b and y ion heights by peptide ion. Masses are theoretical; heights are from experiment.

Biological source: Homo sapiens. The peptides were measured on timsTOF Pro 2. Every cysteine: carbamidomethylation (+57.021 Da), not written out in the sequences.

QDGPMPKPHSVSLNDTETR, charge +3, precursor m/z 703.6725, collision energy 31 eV
• 276.167=623 = y2+
• 301.114=290 = b3+
• 506.257=1000 = y4+
• 529.208=551 = b5+
• 538.253=594 = b10++
• 621.284=290 = y5+
• 631.303=304 = b12++
• 678.331=464 = y12++
• 735.327=145 = y6+
• 790.905=913 = y14++
• 848.411=145 = y7+
• 904.952=420 = y16++
• 933.462=362 = y17++
• 935.443=420 = y8+
• 988.467=145 = b9+
• 1121.543=290 = y10+

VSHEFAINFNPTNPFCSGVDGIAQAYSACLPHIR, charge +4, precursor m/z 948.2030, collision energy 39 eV
• 324.167=105 = b3+
• 425.262=316 = y3+
• 453.209=821 = b4+
• 477.253=484 = y8++
• 522.315=432 = y4+
• 523.259=526 = b9++
• 580.280=116 = b10++
• 600.278=474 = b5+
• 628.807=232 = b11++
• 635.399=474 = y5+
• 658.332=253 = y11++
• 671.315=411 = b6+
• 693.851=853 = y12++
• 736.352=274 = b13++
• 784.399=526 = b7+
• 858.412=242 = b15++
• 866.466=305 = y7+
• 885.951=432 = y16++
• 898.442=400 = b8+
• 914.462=526 = y17++
• 953.499=116 = y8+
• 957.978=421 = y18++
• 1037.994=884 = y19++
• 1045.510=589 = b9+
• 1111.528=558 = y20++
• 1116.562=526 = y9+
• 1159.553=631 = b10+
• 1160.054=1000 = y21++
• 1187.599=116 = y10+
• 1217.076=274 = y22++
• 1267.599=105 = y23++
• 1315.658=105 = y11+
• 1316.126=242 = y24++
• 1386.695=495 = y12+
• 1471.696=116 = b13+
• 1556.800=116 = y14+

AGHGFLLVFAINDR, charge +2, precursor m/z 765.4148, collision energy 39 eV
• 266.125=169 = b3+
• 323.146=203 = b4+
• 404.189=186 = y3+
• 470.215=763 = b5+
• 517.273=441 = y4+
• 583.299=780 = b6+
• 588.310=831 = y5+
• 696.383=1000 = b7+
• 735.378=763 = y6+
• 795.451=424 = b8+
• 834.447=424 = y7+
• 947.531=627 = y8+
• 1060.615=339 = y9+
• 1207.683=237 = y10+
• 1264.705=407 = y11+

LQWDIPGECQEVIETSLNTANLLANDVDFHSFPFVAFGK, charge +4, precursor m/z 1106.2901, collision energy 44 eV
• 351.203=624 = y3+
• 422.240=636 = y4+
• 428.229=299 = b3+
• 543.256=130 = b4+
• 568.798=520 = y10++
• 656.340=883 = b5+
• 699.846=130 = y12++
• 749.380=532 = y13++
• 765.429=325 = y7+
• 912.498=649 = y8+
• 939.457=130 = b8+
• 955.975=169 = y17++
• 1069.539=312 = y19++
• 1105.057=143 = y20++
• 1136.589=532 = y10+
• 1155.581=351 = y21++
• 1212.603=312 = y22++
• 1269.145=1000 = y23++
• 1312.661=143 = y24++
• 1427.706=299 = y26++
• 1455.657=520 = b12+
• 1533.782=143 = y28++

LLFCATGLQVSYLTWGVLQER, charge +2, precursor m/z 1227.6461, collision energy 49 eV
• 432.220=362 = y3+
• 545.304=414 = y4+
• 644.373=190 = y5+
• 701.394=345 = y6+
• 706.359=672 = b6+
• 763.381=828 = b7+
• 988.521=190 = y8+
• 1004.523=172 = b9+
• 1101.605=345 = y9+
• 1190.624=172 = b11+
• 1351.700=1000 = y11+
• 1450.769=707 = y12+
• 1578.828=431 = y13+

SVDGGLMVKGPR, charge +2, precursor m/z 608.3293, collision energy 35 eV
• 329.193=647 = y3+
• 416.178=735 = b5+
• 457.288=868 = y4+
• 529.262=147 = b6+
• 556.357=971 = y5+
• 687.397=177 = y6+
• 800.481=191 = y7+
• 857.503=309 = y8+
• 914.524=544 = y9+
• 1029.551=1000 = y10+

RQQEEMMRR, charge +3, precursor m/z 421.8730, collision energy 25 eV
• 207.116=1000 = b3++
• 285.167=653 = b2+
• 297.154=645 = y4++
• 331.220=264 = y2+
• 361.675=636 = y5++
• 413.226=653 = b3+
• 426.197=355 = y6++
• 462.261=322 = y3+
• 490.226=455 = y7++
• 542.268=686 = b4+
• 545.250=248 = b8++
• 554.255=669 = y8++
• 593.301=182 = y4+
• 671.311=868 = b5+
• 722.344=107 = y5+
• 802.351=99 = b6+
• 851.386=471 = y6+
• 933.392=174 = b7+
• 1107.503=264 = y8+

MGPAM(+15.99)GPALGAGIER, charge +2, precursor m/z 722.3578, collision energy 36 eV
• 286.122=596 = b3+
• 304.162=221 = y2+
• 357.159=231 = b4+
• 474.267=279 = y4+
• 504.194=438 = b5+
• 545.304=284 = y5+
• 561.216=149 = b6+
• 602.326=836 = y6+
• 715.410=317 = y7+
• 729.306=130 = b8+
• 786.447=120 = y8+
• 842.390=139 = b9+
• 883.500=735 = y9+
• 899.411=53 = b10+
• 940.521=1000 = y10+
• 970.448=58 = b11+
• 1027.470=58 = b12+
• 1087.556=447 = y11+
• 1158.594=178 = y12+
• 1255.646=101 = y13+
• 1312.668=111 = y14+

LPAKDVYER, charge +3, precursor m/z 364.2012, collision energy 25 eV
• 304.162=580 = y2+
• 394.221=243 = b7++
• 440.730=673 = y7++
• 467.225=1000 = y3+
• 489.256=252 = y8++
• 566.293=991 = y4+
• 681.320=654 = y5+
• 809.415=103 = y6+
• 880.452=374 = y7+

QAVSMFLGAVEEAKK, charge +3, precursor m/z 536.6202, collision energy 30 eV
• 346.245=582 = y3+
• 475.287=388 = y4+
• 517.244=179 = b5+
• 604.330=313 = y5+
• 831.457=1000 = y8+